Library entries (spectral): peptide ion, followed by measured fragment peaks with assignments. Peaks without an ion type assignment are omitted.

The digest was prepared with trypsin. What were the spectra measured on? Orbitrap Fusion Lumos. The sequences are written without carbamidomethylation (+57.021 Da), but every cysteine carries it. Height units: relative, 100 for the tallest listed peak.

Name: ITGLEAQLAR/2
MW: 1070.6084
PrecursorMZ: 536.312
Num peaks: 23
102.055 4 Imm-E
143.118 6 int. GL-CO
159.076 4 int. TG
171.113 5 int. GL
175.119 16 y1
185.128 3 int. LA
187.144 30 a2
197.128 5 b2-H2O
215.139 16 b2
243.134 3 int. LE
246.156 4 y2
254.150 15 b3-H2O
272.161 8 b3
300.155 3 int. GLE
359.240 5 y3
401.202 3 int. TGLE
487.299 9 y4
558.336 33 y5
669.366 3 y6-H2O
687.382 49 y6
800.461 10 y7
857.483 100 y8
958.530 45 y9
ID confidence: high, 99%

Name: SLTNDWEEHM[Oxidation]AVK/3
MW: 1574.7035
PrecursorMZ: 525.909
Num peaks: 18
147.113 21 y1
159.091 9 Imm-W
173.128 100 a2
201.123 26 b2
331.125 14 int. TND
580.755 5 y9²⁺
601.313 7 y5
637.777 6 y10²⁺
656.303 11 y11-CH4SO²⁺
679.794 5 y11-NH3²⁺
688.302 14 y11²⁺
730.357 10 y6
795.399 8 y7-CH4SO
859.396 13 y7
981.477 6 y8-CH4SO
1045.475 7 y8
1096.502 9 y9-CH4SO
1160.500 7 y9
ID confidence: high, 99%

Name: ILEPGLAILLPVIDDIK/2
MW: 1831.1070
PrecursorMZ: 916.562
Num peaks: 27
147.112 13 y1
155.081 23 int. PG
169.133 7 int. PV-CO
197.127 16 int. PV
199.180 29 a2
211.145 7 int. LP
215.139 8 int. LE-CO
227.175 33 b2
243.131 6 int. LE
260.195 13 y2
268.165 30 int. PGL
298.212 7 int. LAI
310.212 8 int. LPV
339.202 42 int. PGLA
375.222 8 y3
425.238 10 int. PVID
452.284 31 int. PGLAI
490.249 14 y4
540.265 31 int. PVIDD
565.370 21 int. PGLAIL
603.332 13 y5
799.453 100 y7
912.535 31 y8
1025.623 44 y9
1138.704 25 y10
1209.748 25 y11
1476.892 14 y14
ID confidence: high, 99%

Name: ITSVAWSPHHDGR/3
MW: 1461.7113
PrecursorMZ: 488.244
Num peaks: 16
159.091 50 Imm-W
175.119 86 y1
187.143 67 a2
215.139 54 b2
232.140 72 y2
258.144 30 int. SVA
311.144 37 y5²⁺
496.229 26 y8²⁺
531.745 30 y9²⁺
532.241 35 y9²⁺ isotope
581.278 30 y10²⁺
604.251 27 y5-NH3
718.337 100 y6
805.364 79 y7
991.436 36 y8
1062.498 50 y9
ID confidence: high, 99%